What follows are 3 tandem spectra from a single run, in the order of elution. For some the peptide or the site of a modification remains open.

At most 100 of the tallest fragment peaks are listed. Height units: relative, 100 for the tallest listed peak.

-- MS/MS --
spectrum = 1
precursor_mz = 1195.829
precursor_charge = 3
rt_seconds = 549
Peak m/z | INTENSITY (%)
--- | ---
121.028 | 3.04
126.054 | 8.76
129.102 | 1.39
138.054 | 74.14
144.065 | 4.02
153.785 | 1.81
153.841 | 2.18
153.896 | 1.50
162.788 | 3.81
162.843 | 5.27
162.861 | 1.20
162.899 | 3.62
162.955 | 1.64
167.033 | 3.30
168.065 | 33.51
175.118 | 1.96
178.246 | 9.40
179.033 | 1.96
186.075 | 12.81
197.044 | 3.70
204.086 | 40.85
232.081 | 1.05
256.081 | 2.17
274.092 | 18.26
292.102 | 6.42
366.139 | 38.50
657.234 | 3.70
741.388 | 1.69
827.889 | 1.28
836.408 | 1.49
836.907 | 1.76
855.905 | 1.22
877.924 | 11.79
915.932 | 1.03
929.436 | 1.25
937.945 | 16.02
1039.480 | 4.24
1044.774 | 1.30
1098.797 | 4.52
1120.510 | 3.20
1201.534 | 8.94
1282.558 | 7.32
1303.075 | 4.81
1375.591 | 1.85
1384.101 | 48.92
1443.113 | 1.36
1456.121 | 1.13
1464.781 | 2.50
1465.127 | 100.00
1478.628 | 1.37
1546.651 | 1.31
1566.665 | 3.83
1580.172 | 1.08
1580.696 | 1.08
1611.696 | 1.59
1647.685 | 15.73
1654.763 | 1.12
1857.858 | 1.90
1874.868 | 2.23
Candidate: no confident match
Observed mass: 3584.465 Da

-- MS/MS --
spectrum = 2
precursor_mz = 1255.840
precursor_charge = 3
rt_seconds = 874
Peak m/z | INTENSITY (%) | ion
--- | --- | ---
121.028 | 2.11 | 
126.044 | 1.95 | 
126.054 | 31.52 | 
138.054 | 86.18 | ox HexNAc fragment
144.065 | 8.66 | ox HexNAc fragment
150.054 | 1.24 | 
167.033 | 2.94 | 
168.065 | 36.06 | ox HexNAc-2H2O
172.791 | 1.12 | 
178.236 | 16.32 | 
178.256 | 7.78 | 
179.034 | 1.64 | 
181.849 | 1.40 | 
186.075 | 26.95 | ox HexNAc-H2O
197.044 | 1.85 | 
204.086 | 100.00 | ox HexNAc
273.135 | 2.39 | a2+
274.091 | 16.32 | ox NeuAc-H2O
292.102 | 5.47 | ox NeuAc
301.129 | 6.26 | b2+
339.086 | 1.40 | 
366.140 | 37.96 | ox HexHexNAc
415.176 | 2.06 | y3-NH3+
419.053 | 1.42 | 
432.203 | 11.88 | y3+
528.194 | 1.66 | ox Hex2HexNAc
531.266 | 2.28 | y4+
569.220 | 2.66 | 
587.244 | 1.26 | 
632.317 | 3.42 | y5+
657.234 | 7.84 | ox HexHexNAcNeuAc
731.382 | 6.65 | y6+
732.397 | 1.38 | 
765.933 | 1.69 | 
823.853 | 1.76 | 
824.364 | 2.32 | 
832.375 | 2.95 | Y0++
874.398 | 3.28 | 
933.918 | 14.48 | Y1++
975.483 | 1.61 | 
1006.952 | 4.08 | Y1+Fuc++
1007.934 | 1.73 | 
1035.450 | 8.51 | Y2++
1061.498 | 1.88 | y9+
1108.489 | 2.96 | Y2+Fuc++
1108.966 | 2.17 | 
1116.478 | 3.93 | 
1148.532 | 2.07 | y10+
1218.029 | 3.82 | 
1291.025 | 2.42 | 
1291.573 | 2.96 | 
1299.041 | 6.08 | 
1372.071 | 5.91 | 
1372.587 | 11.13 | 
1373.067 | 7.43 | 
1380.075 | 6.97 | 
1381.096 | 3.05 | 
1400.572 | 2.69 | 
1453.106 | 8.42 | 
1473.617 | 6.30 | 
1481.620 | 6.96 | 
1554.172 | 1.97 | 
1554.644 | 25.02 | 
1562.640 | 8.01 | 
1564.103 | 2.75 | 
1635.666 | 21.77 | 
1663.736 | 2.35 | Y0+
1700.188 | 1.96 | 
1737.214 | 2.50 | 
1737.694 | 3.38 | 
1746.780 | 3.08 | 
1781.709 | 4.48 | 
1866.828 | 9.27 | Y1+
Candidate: HYTN[+2100.7615]SSQDVTVPC[+57.0215]R picked at isotope +1
Probability: 0.90
Elemental formula: C149H238N28O82S
Calculated mass: 3763.5035 Da
Explained intensity: 63%
Observed mass: 3764.498 Da (M+1 peak)

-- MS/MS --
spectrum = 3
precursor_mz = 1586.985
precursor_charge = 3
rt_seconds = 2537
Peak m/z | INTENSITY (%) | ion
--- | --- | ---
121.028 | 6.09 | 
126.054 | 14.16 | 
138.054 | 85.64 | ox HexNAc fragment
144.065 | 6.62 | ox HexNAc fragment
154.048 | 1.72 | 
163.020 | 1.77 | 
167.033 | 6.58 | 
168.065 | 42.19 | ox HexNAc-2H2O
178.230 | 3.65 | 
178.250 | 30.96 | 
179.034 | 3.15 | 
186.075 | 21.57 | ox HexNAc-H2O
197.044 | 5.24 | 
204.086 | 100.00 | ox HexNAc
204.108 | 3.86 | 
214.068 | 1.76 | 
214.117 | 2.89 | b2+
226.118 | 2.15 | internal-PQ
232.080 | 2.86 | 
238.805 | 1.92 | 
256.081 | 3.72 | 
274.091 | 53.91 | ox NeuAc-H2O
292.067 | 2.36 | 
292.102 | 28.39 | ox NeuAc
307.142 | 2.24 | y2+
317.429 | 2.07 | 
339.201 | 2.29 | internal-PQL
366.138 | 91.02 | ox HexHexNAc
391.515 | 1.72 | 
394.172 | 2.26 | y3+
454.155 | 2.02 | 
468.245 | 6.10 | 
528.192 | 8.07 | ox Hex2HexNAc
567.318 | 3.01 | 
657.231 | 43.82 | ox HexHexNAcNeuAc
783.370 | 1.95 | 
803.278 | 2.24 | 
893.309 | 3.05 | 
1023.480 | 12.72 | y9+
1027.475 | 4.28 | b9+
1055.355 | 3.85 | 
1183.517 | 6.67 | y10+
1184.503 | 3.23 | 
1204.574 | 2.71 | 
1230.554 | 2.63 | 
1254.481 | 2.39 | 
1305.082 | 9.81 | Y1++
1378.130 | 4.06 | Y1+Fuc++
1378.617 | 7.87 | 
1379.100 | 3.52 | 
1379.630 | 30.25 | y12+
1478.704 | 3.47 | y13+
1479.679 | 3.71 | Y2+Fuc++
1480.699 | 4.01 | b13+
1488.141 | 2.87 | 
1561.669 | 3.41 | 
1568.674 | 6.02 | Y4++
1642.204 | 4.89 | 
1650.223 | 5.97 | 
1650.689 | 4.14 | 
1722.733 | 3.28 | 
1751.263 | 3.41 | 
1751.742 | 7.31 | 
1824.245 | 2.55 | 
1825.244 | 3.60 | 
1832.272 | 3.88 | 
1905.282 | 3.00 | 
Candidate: N[+2350.8304]VSC[+57.0215]PQLEVPVC[+57.0215]PSGFQLSC[+57.0215]K picked at isotope +2
Probability: 0.90
Elemental formula: C192H310N34O98S3
Calculated mass: 4755.9481 Da
Explained intensity: 76%
Observed mass: 4757.933 Da (M+2 peak)

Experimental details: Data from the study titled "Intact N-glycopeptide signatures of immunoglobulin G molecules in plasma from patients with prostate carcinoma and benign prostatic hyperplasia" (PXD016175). Sample origin: Homo sapiens. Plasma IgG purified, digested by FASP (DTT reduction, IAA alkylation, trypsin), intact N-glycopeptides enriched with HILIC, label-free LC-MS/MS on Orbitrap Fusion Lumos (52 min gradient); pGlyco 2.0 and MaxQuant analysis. Sample details: material: blood plasma, purified IgG; clinical group: benign prostatic hyperplasia; extract: HILIC N-glycopeptide enrichment. The digest was prepared with trypsin. Instrument and fragmentation method: Orbitrap Fusion Lumos, HCD.